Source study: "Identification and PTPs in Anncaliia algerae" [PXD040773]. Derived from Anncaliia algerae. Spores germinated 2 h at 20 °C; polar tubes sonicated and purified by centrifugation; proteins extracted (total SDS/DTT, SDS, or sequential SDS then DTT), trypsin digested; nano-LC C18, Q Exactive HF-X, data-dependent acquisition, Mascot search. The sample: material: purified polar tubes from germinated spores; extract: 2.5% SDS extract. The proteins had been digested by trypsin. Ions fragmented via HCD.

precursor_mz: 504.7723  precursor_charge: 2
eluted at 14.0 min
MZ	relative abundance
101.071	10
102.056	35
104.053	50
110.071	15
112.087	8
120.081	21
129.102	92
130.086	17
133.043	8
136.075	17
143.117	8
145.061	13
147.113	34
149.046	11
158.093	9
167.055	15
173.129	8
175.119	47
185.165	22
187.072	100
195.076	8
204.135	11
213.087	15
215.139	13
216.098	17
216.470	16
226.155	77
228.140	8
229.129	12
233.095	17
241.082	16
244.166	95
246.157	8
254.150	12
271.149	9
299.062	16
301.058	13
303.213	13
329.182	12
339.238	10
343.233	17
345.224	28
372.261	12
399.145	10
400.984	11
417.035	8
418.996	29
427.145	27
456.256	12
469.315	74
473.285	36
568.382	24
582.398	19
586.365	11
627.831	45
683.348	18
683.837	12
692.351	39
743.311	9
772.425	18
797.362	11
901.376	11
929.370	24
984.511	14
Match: [Gln->pyro-Glu]-QEGEIPKPK (confident)
Mods: cyclisation to pyroglutamate on the N-terminus
Molecular formula: C45H73N11O15
Bond coverage: 6 of 8
Protein's organism: Anncaliia algerae
Residues the ladder does not order: Q1-E2, G3-E4
Ions assigned:
m/z 147.113: y1 +K
m/z 244.166: y2 +P
m/z 372.261: y3 +K
m/z 469.315: y4 +P
m/z 582.398: y5 +I
m/z 241.082: b2 +[Gln->pyro-Glu]-QE
m/z 427.145: b4 +GE
m/z 129.102: y1-H2O
m/z 130.086: y1-NH3
m/z 226.155: y2-H2O
m/z 213.087: a2
m/z 339.238: int IPK
m/z 101.071: imm(Q)
m/z 102.056: imm(E)